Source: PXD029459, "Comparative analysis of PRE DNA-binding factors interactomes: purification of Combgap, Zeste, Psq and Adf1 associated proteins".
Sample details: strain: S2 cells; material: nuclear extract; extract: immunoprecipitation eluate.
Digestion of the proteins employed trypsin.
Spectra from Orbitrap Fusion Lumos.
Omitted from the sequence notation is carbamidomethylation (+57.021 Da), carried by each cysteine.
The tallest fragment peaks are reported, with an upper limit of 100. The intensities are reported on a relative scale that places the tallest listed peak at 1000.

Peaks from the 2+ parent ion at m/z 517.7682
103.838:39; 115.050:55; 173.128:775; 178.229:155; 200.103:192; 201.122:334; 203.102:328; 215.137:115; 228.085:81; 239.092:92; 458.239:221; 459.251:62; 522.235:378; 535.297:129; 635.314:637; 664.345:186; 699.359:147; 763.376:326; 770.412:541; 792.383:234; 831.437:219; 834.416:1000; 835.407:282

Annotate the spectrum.
522.235 y4; 635.314 y5 +L; 763.376 y6 +Q; 834.416 y7 +A; 201.122 b2 +SI; 770.412 y7-CH4SO; 173.128 a2; 200.103 int. AQ

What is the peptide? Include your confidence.
1. SIAQLAM[Oxidation]ER, firm

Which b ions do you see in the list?
b2.

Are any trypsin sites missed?
No, none.

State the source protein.
Caseinolytic protease chaperone subunit, isoform C (ClpX, A0A0B4LID7), residues 584 to 592.

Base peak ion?
Peak m/z 834.416 -> y7: the last 7 residues (AQLAMER), charge 1+.